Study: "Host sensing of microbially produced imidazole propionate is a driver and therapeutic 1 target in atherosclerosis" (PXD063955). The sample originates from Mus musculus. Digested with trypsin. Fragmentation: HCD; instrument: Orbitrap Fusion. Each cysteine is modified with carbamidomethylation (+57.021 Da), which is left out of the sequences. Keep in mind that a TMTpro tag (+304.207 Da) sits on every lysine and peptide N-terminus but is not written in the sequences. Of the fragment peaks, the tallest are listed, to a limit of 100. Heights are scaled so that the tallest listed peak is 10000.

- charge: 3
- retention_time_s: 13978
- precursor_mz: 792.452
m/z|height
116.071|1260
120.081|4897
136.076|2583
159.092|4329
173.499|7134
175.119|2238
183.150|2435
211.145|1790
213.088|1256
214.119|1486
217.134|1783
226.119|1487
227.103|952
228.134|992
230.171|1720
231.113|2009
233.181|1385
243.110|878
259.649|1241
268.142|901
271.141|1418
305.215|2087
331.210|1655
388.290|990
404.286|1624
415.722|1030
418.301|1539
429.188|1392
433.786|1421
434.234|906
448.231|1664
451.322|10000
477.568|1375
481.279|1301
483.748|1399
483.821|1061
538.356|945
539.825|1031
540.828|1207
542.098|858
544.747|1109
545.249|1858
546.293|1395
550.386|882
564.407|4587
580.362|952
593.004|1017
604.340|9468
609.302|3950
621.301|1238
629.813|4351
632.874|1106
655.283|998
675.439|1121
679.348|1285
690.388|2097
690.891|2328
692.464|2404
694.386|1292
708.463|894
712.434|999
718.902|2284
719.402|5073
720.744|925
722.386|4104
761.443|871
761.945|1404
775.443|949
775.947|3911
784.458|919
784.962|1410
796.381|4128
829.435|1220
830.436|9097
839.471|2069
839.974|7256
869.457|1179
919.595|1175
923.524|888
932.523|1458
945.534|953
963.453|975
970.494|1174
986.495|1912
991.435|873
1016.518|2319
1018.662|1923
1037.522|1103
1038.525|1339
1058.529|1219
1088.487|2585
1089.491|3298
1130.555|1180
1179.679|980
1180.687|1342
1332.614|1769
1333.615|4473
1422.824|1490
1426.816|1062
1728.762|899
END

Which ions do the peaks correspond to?
y_1 = 451.322, y_2 = 564.407, y_3 = 692.464, y_5 = 919.595, y_6 = 1018.662, b_3 = 604.340, b_5 = 830.436, b_6 = 1016.518, b_7 = 1130.555, y_3-NH3 = 675.439, int WNQ = 429.188, int PEWNQ = 655.283, imm(W) = 159.092, whole tag = 305.215

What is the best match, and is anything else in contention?
NANPEWNQVVNLQIK
Posterior probability: 0.99
Next best: nothing close

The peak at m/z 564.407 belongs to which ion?
It is y_2 at m/z 564.407: the last 2 residues (IK), charge 1+.

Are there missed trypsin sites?
No missed sites.

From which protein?
Myoferlin (Myof, Q69ZN7), residues 416 to 430.